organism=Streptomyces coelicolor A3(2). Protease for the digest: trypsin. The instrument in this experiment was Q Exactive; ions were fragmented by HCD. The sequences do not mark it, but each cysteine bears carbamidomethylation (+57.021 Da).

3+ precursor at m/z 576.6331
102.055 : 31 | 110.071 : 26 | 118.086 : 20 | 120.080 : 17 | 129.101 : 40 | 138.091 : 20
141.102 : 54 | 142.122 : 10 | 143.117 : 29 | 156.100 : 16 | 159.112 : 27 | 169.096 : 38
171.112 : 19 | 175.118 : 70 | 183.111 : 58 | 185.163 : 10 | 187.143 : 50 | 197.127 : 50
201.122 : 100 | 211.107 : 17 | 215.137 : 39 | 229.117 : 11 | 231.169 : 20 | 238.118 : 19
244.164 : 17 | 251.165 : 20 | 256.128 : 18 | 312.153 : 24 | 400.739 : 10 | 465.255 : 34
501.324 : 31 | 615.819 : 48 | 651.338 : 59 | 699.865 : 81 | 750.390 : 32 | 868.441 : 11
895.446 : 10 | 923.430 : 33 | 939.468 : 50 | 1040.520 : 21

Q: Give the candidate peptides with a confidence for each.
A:
1. EVTPASVDELADAVRR	0.99

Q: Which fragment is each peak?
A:
201.12  a2
699.87  y13(2+)
175.12  y1
651.34  y12(2+)
141.10  internal PA-CO
615.82  y11(2+)
169.10  internal PA
465.26  y8(2+)
750.39  y14(2+)
501.32  y4
102.06  a1
143.12  internal AV-CO
312.15  b3-H2O
251.17  y4(2+)
171.11  internal AV
238.12  internal PAS-H2O
256.13  internal PAS
211.11  b2-H2O
229.12  b2
400.74  y7(2+)

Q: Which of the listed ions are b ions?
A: b2.

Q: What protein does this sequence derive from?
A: FAD-dependent oxidoreductase (SCO5857, O50531), residues 32 to 47.

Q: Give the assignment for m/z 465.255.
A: The peak at m/z 465.255 is the ion y8(2+), which here means the last 8 residues (ELADAVRR), charge 2+.